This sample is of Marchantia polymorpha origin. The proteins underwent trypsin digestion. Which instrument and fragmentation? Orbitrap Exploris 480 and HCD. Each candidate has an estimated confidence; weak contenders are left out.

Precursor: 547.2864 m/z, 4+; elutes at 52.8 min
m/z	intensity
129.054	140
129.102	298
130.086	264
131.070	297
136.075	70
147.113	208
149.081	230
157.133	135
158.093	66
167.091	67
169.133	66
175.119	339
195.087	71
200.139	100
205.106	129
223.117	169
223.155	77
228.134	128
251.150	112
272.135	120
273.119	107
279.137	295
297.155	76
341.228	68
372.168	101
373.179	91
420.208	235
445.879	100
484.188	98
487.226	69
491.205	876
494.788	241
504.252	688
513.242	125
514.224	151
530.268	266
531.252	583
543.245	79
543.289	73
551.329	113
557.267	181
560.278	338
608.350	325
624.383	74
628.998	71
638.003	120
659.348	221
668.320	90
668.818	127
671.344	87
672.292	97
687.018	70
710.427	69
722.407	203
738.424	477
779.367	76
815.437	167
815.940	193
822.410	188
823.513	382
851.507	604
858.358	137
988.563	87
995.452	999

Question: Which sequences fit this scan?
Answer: AIRPVSNIHLNLDADHGSEK [99%]

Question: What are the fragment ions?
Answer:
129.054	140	?
129.102	298	y1-H2O
130.086	264	y1-NH3
131.070	297	?
136.075	70	?
147.113	208	y1
149.081	230	?
157.133	135	a2
158.093	66	?
167.091	67	?
169.133	66	?
175.119	339	?
195.087	71	?
200.139	100	?
205.106	129	?
223.117	169	?
223.155	77	?
228.134	128	?
251.150	112	?
272.135	120	?
273.119	107	?
279.137	295	y5++
297.155	76	?
341.228	68	b3
372.168	101	y7++
373.179	91	?
420.208	235	y4
445.879	100	y12+++
484.188	98	?
487.226	69	?
491.205	876	?
494.788	241	b9++
504.252	688	?
513.242	125	?
514.224	151	?
530.268	266	?
531.252	583	?
543.245	79	y10++
543.289	73	?
551.329	113	b10++
557.267	181	y5
560.278	338	?
608.350	325	b11++
624.383	74	b6
628.998	71	?
638.003	120	?
659.348	221	?
668.320	90	y12++
668.818	127	y12++ M+1
671.344	87	?
672.292	97	y6
687.018	70	?
710.427	69	a7
722.407	203	b13++
738.424	477	b7
779.367	76	?
815.437	167	b15++
815.940	193	b15++ M+1
822.410	188	?
823.513	382	a8
851.507	604	b8
858.358	137	y8
988.563	87	b9
995.452	999	?

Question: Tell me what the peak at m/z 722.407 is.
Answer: m/z 722.407 = b13++; the first 13 residues (AIRPVSNIHLNLD), charge 2+.

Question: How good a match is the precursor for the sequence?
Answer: m/z calculated: 547.2883. Resulting error: -3.4 ppm.